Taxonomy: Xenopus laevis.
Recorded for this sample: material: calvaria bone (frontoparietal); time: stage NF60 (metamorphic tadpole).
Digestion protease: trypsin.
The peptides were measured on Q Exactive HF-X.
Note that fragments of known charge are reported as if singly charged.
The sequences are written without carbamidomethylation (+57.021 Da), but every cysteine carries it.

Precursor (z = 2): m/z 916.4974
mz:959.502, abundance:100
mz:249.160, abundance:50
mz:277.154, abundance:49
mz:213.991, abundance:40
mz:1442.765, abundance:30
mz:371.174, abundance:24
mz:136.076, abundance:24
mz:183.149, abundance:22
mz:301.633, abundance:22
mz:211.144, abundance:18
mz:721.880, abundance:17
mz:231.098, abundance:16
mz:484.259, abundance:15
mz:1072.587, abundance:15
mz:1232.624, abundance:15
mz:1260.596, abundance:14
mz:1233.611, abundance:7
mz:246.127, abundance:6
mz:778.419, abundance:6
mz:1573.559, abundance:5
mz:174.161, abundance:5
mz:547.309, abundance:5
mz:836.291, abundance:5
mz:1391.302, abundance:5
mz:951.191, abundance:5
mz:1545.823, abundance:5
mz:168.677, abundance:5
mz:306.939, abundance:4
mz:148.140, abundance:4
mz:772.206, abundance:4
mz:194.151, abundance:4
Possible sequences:
* YILPICLPSLDLAESK (high)
Molecular formula: C84H138N18O25S | Calculated mass: 1830.9801 Da | Error: +0.1 ppm | Explained intensity: 71% | Bonds covered: 6 of 15 | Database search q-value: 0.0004 | Order not shown by the fragments: Y1-I2, P4-I5, P8-D11, L12-K16
Ion assignments: 959.502 y9, 249.160 a2, 277.154 b2, 1442.765 y13, 371.174 internal PIC, 136.076 imm Y, 183.149 internal LP-CO, 211.144 internal LP, 721.880 y13(2+), 484.259 internal LPIC, 1072.587 y10, 1232.624 y11, 778.419 y14(2+), 547.309 y5